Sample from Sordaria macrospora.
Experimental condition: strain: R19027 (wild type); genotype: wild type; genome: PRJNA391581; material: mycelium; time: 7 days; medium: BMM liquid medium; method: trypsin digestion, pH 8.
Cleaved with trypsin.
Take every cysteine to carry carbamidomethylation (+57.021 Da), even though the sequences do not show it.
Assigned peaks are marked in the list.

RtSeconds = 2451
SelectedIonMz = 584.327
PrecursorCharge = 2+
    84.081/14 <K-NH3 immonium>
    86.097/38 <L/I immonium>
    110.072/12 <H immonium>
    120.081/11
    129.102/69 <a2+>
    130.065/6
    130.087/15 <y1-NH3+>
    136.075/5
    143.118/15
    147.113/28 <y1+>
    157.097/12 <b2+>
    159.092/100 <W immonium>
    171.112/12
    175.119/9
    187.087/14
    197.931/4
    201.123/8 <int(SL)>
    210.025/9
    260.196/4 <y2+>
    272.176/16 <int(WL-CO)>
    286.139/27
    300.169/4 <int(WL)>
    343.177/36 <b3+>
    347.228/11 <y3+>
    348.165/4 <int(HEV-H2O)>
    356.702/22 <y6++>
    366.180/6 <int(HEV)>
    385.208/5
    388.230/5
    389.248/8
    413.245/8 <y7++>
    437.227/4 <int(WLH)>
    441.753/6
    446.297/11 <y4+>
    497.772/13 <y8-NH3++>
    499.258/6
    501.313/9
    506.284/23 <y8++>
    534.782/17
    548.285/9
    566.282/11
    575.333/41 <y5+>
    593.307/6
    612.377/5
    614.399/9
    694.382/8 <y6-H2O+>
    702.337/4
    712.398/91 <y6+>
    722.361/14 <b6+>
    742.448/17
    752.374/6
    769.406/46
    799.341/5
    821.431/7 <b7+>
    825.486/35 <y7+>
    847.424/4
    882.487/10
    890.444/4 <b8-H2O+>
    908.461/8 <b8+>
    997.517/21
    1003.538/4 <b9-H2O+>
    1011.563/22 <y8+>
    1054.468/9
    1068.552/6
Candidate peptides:
#1 GVWLHEVSLK (0.99)
Mods: none | Elemental formula: C55H86N14O14 | Matched intensity: 67% | Bond coverage: 8 of 9 | Measured neutral mass: 1166.639 Da | Residues whose order the peaks leave open: G1-V2